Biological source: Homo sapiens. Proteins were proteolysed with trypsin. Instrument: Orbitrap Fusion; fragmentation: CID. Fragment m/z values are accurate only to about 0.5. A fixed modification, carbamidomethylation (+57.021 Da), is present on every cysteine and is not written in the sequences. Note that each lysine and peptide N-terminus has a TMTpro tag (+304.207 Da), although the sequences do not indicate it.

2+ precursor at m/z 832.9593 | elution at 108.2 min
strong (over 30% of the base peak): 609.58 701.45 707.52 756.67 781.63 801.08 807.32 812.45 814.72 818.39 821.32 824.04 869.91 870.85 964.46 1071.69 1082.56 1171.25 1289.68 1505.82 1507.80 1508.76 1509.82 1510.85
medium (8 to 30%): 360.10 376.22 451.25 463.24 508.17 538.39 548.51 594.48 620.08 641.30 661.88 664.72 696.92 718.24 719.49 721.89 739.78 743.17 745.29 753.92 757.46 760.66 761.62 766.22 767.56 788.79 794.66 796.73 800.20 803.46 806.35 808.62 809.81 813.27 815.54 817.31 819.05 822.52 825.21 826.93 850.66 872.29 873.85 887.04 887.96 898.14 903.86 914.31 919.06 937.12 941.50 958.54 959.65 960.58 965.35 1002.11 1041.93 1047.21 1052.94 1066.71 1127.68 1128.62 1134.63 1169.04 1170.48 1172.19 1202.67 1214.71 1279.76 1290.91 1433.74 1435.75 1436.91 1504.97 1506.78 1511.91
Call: ASMLQEYSK - 0.99
Precursor mass error: -3.6 ppm
Cleavages seen: 7 of 8
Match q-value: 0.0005
Source protein: Zinc finger protein 281 (ZNF281, Q9Y2X9)
Protein positions: 662-670
Organism: Homo sapiens
Stretches of unproven order: Q5-E6
Fragment ions: 707.52 = b4, 824.04 = parent-H2O^2, 701.45 = y3, 964.46 = b6, 1289.68 = y8, 1071.69 = y6, 958.54 = y5, 594.48 = b3, 538.39 = y2, 1127.68 = b7, 451.25 = y1, 376.22 = b1, 941.50 = y5-NH3, 1202.67 = y7, 965.35 = b6 M+1, 959.65 = y5 M+1, 1214.71 = b8, 1128.62 = b7 M+1, 463.24 = b2